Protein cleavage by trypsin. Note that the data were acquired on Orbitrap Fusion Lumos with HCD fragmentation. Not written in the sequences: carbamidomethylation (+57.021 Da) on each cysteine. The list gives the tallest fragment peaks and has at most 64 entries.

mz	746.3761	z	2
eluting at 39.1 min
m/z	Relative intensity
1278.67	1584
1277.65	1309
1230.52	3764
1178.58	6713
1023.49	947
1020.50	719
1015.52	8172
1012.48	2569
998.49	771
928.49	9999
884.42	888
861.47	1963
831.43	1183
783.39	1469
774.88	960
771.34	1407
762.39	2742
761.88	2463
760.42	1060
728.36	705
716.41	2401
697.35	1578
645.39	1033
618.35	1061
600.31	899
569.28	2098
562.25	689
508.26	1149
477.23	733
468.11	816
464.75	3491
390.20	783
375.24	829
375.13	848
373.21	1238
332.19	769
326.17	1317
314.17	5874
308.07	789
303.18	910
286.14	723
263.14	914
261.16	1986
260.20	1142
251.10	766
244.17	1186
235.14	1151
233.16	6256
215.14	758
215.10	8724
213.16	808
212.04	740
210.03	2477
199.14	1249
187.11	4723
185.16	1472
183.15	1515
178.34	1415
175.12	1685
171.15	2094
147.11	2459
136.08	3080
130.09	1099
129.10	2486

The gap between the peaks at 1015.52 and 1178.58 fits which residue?
Peak-to-peak difference 163.06; matches tyrosine (Y), residue mass 163.06.

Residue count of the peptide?
13 residues in total.

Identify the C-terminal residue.
Arginine (R)

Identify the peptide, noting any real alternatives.
DVVYSPDNNLSLR
Reliability: high

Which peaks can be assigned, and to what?
928.49 → y8+
215.10 → b2+
1015.52 → y9+
1178.58 → y10+
314.17 → b3+
187.11 → a2+
464.75 → y8++
136.08 → immonium Y
716.41 → y6+
171.15 → int. VV-CO
175.12 → y1+
1278.67 → y11+ M+1
1277.65 → y11+
199.14 → int. VV
831.43 → y7+
235.14 → int. VY-CO
508.26 → y9++
263.14 → int. VY
375.24 → y3+
998.49 → y9-NH3+
251.10 → int. YS
477.23 → b4+

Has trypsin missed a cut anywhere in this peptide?
No, none.

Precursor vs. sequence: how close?
The theoretical value, m/z 746.3755, yields a relative error of +0.8 ppm.

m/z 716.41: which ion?
m/z 716.41 is due to y6+, that is, the last 6 residues (NNLSLR), charge 1+.

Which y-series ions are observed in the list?
y1, y3, y6, y7, y8, y9, y10 and y11.